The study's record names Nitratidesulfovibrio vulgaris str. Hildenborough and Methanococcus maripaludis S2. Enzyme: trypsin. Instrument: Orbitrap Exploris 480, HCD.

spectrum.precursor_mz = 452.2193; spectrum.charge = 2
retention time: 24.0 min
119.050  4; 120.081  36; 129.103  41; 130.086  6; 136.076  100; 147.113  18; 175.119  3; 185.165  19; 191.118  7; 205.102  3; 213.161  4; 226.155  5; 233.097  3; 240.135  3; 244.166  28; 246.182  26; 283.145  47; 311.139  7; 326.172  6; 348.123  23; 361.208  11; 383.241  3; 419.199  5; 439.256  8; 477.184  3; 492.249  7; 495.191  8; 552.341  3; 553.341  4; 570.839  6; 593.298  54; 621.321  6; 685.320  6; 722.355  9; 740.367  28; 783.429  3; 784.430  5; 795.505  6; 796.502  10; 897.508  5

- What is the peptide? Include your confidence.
    YFTMDVK (confidence 99%)

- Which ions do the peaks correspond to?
  y1: 147.113
y2: 246.182
y3: 361.208
y4: 492.249
y5: 593.298
y6: 740.367
b2: 311.139
y1-H2O: 129.103
y1-NH3: 130.086
y6-H2O: 722.355
a2: 283.145
TM-CO internal: 205.102
TM internal: 233.097
TMD internal: 348.123
FTMD internal: 495.191
imm. F: 120.081
imm. Y: 136.076

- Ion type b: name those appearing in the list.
  b2.